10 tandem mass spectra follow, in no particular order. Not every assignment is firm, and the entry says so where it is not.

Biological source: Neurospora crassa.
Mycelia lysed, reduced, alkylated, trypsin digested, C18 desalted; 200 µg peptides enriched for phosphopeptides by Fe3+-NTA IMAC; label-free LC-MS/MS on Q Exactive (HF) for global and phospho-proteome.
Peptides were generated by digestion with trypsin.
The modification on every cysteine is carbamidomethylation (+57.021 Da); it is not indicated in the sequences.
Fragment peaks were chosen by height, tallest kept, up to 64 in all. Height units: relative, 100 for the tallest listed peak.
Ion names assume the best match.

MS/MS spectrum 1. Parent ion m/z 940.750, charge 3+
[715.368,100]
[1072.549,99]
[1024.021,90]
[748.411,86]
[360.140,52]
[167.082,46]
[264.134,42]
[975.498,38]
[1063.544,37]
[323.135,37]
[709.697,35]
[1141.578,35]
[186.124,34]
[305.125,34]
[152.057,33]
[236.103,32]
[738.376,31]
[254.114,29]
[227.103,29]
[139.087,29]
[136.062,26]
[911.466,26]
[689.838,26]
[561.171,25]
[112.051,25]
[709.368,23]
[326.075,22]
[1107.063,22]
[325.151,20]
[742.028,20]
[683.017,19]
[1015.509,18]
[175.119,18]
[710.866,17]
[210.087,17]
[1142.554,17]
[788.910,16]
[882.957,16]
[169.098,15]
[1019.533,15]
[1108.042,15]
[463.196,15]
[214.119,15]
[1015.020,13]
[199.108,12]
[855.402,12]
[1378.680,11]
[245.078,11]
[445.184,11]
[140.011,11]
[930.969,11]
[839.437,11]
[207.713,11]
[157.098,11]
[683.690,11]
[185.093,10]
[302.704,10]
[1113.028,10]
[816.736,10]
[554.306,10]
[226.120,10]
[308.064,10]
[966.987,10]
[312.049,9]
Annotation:
y(1)+ 175.119
int(PAG) 226.120
b(3)-H2O+ 308.064
b(4)-H3PO4+ 325.151
b(3)+ 326.075
y(6)+ 554.306
y(15)++ 710.866
y(8)+ 748.411
y(17)++ 788.910
y(18)++ 839.437
y(19)++ 882.957
y(20)++ 911.466
y(21)-H2O++ 930.969
y(22)-NH3++ 966.987
y(22)++ 975.498
y(23)-H2O++ 1015.020
y(23)-NH3++ 1015.509
y(11)+ 1019.533
y(23)++ 1024.021
y(24)-H2O++ 1063.544
y(24)++ 1072.549
y(25)-H3PO4++ 1107.063
Top candidate: ASS(ph)PSS(ph)PPAGGSTGVSSARPSSPPPPGGAR, fair; alternatively AS(ph)SPSS(ph)PPAGGSTGVSSARPSSPPPPGGAR, speculative
These differ only in where the modification sits.

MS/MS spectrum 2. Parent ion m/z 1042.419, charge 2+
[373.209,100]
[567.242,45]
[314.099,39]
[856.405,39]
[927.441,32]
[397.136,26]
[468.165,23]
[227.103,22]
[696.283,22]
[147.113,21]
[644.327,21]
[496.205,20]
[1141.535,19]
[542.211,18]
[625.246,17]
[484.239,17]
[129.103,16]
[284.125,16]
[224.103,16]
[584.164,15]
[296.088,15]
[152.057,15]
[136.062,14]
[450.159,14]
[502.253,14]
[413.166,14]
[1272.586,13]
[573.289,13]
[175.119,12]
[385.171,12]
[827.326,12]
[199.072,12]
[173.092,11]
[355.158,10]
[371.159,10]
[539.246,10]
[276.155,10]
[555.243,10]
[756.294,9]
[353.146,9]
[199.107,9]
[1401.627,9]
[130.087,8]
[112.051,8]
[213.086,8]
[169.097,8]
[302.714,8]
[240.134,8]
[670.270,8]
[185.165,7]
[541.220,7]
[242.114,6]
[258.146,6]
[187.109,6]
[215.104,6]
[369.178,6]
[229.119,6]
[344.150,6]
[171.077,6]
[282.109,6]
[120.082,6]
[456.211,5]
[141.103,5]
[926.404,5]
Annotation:
y(1)-H2O+ 129.103
y(1)-NH3+ 130.087
y(1)+ 147.113
b(2)+ 173.092
b(3)-H3PO4+ 242.114
y(2)-H2O+ 258.146
y(2)+ 276.155
int(DAP) 284.125
int(AAEP) 369.178
b(4)-H3PO4+ 371.159
y(3)+ 373.209
y(4)-H2O+ 484.239
y(4)+ 502.253
y(5)+ 573.289
b(5)+ 584.164
y(6)+ 644.327
y(8)+ 856.405
y(9)+ 927.441
y(11)+ 1141.535
y(12)+ 1272.586
y(13)+ 1401.627
Top candidate: ATS(ph)EDVEMVDAPDAAEPEK, good

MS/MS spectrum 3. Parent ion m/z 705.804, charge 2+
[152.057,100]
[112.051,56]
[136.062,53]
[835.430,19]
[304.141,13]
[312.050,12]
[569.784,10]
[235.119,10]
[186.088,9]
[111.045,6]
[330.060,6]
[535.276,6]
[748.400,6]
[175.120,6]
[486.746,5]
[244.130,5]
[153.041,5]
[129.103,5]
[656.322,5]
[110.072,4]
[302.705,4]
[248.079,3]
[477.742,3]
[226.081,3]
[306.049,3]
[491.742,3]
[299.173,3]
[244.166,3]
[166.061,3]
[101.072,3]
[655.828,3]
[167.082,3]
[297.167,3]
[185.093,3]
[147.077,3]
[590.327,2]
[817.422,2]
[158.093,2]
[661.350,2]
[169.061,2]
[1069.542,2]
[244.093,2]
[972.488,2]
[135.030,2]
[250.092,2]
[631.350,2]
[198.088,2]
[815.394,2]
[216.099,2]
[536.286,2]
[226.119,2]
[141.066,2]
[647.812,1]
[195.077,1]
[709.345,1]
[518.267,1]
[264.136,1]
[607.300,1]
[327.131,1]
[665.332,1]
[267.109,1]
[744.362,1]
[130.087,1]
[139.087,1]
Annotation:
imm. H 110.072
a(2)+ 147.077
y(1)-NH3+ 158.093
y(1)+ 175.120
b(3)-H3PO4+ 244.093
y(10)-H2O++ 477.742
y(10)++ 486.746
y(11)++ 535.276
y(12)-H3PO4++ 569.784
y(6)+ 590.327
y(8)+ 748.400
y(9)-H2O+ 817.422
y(9)+ 835.430
y(10)+ 972.488
y(11)+ 1069.542
Top candidate: SSS(ph)PHSSASVASAR, good; alternatively S(ph)SSPHSSASVASAR, speculative
These differ only in where the modification sits.

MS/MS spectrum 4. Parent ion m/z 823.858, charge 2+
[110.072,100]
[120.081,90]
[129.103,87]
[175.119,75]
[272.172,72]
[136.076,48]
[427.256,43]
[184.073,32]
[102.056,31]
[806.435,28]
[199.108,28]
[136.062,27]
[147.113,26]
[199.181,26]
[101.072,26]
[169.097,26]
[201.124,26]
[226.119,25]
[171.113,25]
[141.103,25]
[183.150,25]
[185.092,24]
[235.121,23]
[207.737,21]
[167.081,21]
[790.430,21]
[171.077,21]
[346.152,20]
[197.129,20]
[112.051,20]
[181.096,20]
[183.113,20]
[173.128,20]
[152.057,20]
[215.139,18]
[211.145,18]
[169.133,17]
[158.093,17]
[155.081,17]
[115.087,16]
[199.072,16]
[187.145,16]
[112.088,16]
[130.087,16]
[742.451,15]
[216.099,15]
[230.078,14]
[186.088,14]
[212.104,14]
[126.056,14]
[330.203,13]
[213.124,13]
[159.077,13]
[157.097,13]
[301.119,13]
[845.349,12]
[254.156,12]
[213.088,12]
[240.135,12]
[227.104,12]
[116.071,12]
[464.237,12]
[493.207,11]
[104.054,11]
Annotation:
imm. M 104.054
imm. R-NH3 112.088
y(1)-NH3+ 158.093
a(2)+ 173.128
y(1)+ 175.119
b(2)-H2O+ 183.113
b(2)+ 201.124
Top candidate: SLLT(ph)S(ph)PPSGMLPMR, tentative; alternatively S(ph)LLTS(ph)PPSGMLPMR, speculative
These differ only in where the modification sits.

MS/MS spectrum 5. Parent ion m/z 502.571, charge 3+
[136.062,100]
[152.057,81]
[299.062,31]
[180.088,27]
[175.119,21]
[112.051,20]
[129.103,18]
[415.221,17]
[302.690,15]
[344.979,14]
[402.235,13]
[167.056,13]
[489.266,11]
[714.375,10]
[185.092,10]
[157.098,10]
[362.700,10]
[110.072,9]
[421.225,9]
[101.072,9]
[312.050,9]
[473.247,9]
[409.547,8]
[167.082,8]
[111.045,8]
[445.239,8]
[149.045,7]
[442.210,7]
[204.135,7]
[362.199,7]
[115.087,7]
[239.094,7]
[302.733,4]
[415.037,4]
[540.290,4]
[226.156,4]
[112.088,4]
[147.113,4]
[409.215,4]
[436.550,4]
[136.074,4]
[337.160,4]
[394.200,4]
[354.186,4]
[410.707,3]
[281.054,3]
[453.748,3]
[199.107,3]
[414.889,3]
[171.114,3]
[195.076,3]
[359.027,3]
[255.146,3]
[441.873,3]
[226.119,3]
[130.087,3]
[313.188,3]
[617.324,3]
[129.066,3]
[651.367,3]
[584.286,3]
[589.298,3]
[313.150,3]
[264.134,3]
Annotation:
imm. Q 101.072
y(1)-H2O+ 129.103
y(1)-NH3+ 130.087
y(1)+ 147.113
b(3)++ 157.098
b(2)-H2O+ 167.082
b(2)+ 185.092
y(2)+ 204.135
b(3)+ 313.188
y(4)+ 402.235
y(5)+ 489.266
y(6)+ 617.324
y(7)+ 714.375
Top candidate: SPKSPQS(ph)PQSPTGK, fair; alternatively SPKS(ph)PQSPQSPTGK, speculative
These differ only in where the modification sits.

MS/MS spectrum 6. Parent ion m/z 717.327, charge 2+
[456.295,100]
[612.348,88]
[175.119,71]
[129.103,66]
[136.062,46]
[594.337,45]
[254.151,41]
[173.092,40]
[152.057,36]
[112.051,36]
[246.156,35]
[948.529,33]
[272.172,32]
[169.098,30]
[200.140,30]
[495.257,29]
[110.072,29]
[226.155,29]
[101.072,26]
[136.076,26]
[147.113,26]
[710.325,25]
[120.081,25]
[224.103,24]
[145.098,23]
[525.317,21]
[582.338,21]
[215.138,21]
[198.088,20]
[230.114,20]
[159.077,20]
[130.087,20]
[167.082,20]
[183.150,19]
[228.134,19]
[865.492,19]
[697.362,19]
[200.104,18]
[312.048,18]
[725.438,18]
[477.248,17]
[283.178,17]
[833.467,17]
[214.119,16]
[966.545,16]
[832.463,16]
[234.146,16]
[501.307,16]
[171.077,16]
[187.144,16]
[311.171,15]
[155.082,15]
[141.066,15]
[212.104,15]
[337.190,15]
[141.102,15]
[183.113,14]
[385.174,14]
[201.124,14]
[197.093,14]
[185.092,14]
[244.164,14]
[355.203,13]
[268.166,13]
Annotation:
b(2)-H2O+ 141.066
b(2)+ 159.077
y(1)+ 175.119
a(3)+ 244.164
y(2)+ 246.156
b(3)-H2O+ 254.151
b(4)-H3PO4+ 355.203
y(4)+ 456.295
y(5)-H3PO4+ 525.317
y(6)-H3PO4+ 612.348
y(6)+ 710.325
y(7)-H3PO4+ 725.438
Top candidate: GTIT(ph)SAISS(ph)PIAR, tentative; alternatively GTITS(ph)AISS(ph)PIAR, tentative
These differ only in where the modification sits.

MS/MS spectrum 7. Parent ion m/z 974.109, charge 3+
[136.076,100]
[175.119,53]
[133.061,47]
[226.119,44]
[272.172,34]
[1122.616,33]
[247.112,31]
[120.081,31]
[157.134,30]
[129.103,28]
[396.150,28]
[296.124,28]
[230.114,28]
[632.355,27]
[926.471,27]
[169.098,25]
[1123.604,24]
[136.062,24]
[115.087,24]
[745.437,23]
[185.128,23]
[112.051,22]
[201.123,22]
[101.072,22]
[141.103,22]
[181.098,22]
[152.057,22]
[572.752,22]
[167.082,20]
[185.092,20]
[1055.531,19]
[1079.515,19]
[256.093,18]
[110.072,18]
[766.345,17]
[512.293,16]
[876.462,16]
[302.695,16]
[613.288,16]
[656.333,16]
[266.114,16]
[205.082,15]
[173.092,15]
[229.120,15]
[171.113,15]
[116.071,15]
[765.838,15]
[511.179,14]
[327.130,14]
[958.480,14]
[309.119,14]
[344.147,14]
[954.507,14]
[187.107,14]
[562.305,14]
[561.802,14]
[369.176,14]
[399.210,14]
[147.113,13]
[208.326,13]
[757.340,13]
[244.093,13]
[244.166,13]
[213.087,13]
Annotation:
imm. Q 101.072
y(1)-H2O+ 129.103
y(1)+ 147.113
y(2)-NH3+ 201.123
b(3)-H2O+ 309.119
b(3)+ 327.130
b(4)-H2O+ 396.150
y(10)+ 958.480
y(11)+ 1055.531
Top candidate: (pyro)-QSQSIDGVQLRT(ph)PNPT(ph)PPPGLSSSDAK, speculative; alternatively (pyro)-QSQS(ph)IDGVQLRTPNPT(ph)PPPGLSSSDAK, speculative; alternatively (pyro)-QSQS(ph)IDGVQLRT(ph)PNPTPPPGLSSSDAK, speculative
These differ only in where the modification sits.

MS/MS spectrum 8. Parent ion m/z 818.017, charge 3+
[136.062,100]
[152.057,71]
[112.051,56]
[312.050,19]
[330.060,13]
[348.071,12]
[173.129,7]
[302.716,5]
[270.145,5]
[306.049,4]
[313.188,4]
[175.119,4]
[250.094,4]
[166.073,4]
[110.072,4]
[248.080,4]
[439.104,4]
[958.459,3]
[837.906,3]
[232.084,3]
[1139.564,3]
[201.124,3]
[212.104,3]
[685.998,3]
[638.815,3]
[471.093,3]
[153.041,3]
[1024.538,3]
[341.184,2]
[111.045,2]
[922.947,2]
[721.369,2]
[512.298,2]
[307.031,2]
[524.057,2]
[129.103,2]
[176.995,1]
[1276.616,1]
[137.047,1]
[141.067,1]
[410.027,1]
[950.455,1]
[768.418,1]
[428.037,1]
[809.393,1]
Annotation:
imm. H 110.072
a(2)+ 173.129
y(1)+ 175.119
b(2)+ 201.124
b(3)-H3PO4+ 270.145
b(4)-H3PO4+ 341.184
y(4)+ 512.298
y(10)++ 638.815
y(6)+ 768.418
y(14)++ 809.393
y(15)++ 837.906
y(17)-H3PO4++ 922.947
y(18)-H3PO4++ 958.459
y(8)+ 1024.538
y(9)+ 1139.564
y(10)+ 1276.616
Top candidate: SLS(ph)AAS(ph)TGGGQVHDQQQQSHIR, tentative; alternatively SLS(ph)AAST(ph)GGGQVHDQQQQSHIR, speculative; alternatively S(ph)LSAAS(ph)TGGGQVHDQQQQSHIR, speculative
These differ only in where the modification sits.

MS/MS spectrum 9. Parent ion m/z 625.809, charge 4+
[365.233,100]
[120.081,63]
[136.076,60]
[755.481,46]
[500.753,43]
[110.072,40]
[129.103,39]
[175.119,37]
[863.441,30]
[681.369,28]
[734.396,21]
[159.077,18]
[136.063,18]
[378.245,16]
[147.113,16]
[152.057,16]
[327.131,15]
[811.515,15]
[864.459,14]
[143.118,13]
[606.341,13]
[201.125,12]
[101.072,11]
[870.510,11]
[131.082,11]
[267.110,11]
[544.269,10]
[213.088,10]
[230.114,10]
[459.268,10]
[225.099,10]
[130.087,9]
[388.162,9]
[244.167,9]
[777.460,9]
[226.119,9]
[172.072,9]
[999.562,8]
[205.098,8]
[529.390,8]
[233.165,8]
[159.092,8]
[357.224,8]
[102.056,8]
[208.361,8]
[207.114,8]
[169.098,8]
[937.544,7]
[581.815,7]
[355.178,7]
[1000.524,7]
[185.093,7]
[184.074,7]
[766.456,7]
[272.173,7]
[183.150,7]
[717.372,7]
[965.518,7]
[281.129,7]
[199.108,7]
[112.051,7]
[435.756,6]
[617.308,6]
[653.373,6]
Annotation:
imm. E 102.056
imm. F 120.081
imm. Y 136.076
y(1)+ 175.119
b(3)+ 357.224
y(6)++ 378.245
y(7)++ 435.756
y(4)+ 529.390
y(9)++ 581.815
b(7)-H3PO4+ 681.369
y(6)+ 755.481
y(7)+ 870.510
b(10)-H3PO4+ 965.518
y(8)+ 999.562
Top candidate: SRLPS(ph)TGINGFGAYEDPEIIKR, tentative; alternatively SRLPST(ph)GINGFGAYEDPEIIKR, speculative; alternatively S(ph)RLPSTGINGFGAYEDPEIIKR, speculative
These differ only in where the modification sits.

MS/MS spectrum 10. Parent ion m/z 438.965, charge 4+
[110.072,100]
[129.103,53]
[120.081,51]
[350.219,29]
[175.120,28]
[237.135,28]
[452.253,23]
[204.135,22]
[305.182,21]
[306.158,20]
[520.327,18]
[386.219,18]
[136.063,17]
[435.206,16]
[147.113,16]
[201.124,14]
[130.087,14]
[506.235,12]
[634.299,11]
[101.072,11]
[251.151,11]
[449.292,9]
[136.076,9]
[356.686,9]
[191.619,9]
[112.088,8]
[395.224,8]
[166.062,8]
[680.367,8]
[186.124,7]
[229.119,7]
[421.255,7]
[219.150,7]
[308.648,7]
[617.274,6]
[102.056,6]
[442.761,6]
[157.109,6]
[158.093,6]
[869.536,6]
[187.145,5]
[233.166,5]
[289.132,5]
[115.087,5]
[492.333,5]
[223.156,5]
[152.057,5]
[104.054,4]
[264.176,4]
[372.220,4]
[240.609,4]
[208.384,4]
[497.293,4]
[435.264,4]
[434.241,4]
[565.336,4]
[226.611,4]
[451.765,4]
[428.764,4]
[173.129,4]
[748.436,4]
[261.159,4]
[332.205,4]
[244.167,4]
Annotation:
imm. Q 101.072
imm. E 102.056
imm. M 104.054
imm. H 110.072
imm. R-NH3 112.088
imm. F 120.081
b(2)++ 157.109
y(1)-NH3+ 158.093
y(1)+ 175.120
b(3)-H3PO4++ 191.619
int(LH-CO) 223.156
int(FI-CO) 233.166
b(3)++ 240.609
int(LH) 251.151
int(FI) 261.159
y(2)-NH3+ 289.132
y(2)+ 306.158
y(5)-H2O++ 308.648
b(6)-H3PO4++ 386.219
y(3)+ 435.206
b(7)-H3PO4++ 442.761
y(4)+ 506.235
y(5)-NH3+ 617.274
y(5)+ 634.299
Top candidate: RRS(ph)FIELHQAEMR, firm